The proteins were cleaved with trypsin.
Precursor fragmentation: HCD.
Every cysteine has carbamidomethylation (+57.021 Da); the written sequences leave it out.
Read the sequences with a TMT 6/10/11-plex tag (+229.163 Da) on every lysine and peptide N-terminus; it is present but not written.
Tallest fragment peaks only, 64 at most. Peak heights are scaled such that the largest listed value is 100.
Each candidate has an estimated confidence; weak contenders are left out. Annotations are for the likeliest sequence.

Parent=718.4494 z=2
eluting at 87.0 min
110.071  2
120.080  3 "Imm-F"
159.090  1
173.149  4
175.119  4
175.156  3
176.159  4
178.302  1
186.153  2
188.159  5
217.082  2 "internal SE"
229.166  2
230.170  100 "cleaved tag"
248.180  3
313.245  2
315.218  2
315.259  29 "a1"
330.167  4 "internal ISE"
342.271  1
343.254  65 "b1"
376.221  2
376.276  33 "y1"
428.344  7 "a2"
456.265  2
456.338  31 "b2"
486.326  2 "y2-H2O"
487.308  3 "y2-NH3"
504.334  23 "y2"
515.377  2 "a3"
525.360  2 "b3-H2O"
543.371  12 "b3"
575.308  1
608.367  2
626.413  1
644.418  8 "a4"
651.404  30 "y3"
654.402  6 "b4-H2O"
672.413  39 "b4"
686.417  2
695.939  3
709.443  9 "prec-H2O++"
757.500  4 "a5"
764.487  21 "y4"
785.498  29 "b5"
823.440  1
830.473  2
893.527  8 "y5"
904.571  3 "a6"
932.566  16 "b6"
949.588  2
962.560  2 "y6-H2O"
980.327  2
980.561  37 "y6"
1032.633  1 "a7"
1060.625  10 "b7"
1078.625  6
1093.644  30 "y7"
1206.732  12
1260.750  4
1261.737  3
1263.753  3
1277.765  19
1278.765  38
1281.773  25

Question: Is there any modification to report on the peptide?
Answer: No, none.

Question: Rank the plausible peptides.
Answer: LISELFQK
Probability: 99%

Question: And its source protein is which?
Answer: Protein polybromo-1 (PBRM1, Q86U86, Homo sapiens), residues 203 to 210 (shared; other genes: 1).

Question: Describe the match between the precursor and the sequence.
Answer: Calc. m/z 718.4499, error -0.7 ppm.